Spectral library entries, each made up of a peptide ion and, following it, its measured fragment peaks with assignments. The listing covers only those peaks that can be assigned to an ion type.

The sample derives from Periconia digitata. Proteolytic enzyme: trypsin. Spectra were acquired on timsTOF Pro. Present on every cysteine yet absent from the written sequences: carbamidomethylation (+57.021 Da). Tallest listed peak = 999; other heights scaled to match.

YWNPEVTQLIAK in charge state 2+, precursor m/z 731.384
{322.151, 52} <a(2)>
{350.147, 159} <b(2)>
{464.191, 128} <b(3)>
{556.813, 184} <y(10)++>
{673.425, 121} <y(6)>
{772.489, 53} <y(7)>
{789.352, 40} <b(6)>
{901.531, 102} <y(8)>
{998.583, 999} <y(9)>
{1112.630, 427} <y(10)>
{1131.534, 34} <b(9)>
Probability correct: 0.99